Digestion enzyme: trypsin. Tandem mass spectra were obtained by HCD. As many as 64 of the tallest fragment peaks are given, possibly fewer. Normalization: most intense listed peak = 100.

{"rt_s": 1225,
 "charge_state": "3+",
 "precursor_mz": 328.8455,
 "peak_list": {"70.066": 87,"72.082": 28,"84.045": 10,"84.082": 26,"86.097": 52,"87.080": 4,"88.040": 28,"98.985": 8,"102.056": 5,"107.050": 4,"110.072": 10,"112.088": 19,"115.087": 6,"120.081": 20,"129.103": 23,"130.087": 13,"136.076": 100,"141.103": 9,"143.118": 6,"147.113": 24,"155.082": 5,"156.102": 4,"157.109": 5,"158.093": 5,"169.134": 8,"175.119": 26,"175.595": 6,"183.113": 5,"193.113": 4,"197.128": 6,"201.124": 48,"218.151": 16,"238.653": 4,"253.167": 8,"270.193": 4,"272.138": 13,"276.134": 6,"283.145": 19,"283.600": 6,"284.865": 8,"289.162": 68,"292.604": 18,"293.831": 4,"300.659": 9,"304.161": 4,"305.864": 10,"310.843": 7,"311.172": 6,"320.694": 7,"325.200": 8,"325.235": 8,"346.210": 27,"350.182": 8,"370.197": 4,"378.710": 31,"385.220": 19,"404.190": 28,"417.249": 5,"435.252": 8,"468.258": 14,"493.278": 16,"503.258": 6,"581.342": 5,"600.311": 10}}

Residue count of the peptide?
8 residues in total.

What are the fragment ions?
175.119 = y1 +R | 289.162 = y2 +N | 404.190 = y3 +D | 503.258 = y4 +V | 600.311 = y5 +P | 300.659 = y5++ | 378.710 = y6++ +R | 435.252 = y7++ +L | 385.220 = b3 +DLR | 193.113 = b3++ | 581.342 = b5 +PV | 157.109 = y1-H2O | 158.093 = y1-NH3 | 272.138 = y2-NH3 | 370.197 = y6-NH3++ | 88.040 = a1 | 201.124 = a2 | 169.134 = int PV-CO | 197.128 = int PV | 270.193 = int LR | 468.258 = int RPVD | 70.066 = immonium P | 72.082 = immonium V | 86.097 = immonium L/I | 112.088 = immonium R-NH3

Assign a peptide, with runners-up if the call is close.
DLRPVDNR, probability 99%